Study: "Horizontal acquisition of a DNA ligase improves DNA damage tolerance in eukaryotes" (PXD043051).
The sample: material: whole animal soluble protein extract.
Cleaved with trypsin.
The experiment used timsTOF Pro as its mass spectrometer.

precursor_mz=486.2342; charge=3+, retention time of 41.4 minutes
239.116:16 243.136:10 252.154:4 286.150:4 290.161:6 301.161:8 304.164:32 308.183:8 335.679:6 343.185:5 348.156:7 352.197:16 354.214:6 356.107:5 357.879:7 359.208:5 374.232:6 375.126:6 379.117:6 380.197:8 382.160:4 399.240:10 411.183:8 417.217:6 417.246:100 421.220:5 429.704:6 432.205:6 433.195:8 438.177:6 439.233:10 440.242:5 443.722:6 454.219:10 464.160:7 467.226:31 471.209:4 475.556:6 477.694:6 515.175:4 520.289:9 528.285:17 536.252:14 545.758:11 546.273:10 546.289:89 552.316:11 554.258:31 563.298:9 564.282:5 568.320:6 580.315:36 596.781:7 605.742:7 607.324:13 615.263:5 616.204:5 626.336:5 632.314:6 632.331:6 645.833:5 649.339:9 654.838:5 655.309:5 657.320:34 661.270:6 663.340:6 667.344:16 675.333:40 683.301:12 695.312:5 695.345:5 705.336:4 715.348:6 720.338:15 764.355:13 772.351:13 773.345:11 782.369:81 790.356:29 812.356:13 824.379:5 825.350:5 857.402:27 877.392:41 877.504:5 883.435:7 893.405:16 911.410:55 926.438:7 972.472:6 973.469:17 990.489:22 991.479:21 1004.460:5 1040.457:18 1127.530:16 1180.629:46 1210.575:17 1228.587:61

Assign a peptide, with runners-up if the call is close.
DLTHLSDEEIER - almost certain

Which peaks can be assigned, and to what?
mz,ion
239.116,internal TH
243.136,internal EI
286.150,y2-H2O
304.164,y2
352.197,internal LTH
399.240,y3-H2O
417.246,y3
439.233,a4
467.226,b4
528.285,y4-H2O
546.289,y4
552.316,a5
580.315,b5
649.339,b6-H2O
657.320,y5-H2O
667.344,b6
675.333,y5
764.355,b7-H2O
772.351,y6-H2O
782.369,b7
790.356,y6
877.392,y7
893.405,b8-H2O
911.410,b8
972.472,y8-H2O
990.489,y8
1040.457,b9
1127.530,y9
1210.575,y10-H2O
1228.587,y10

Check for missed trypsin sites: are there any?
Missed sites: 0.

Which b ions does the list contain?
b4, b5, b6, b7, b8 and b9.

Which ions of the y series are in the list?
y2, y3, y4, y5, y6, y7, y8, y9 and y10.

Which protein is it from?
EF-hand domain-containing protein (JYZ213_LOCUS20683, A0A818H5V7, Adineta steineri), residues 11 to 22; number of other genes with the same peptide: 1.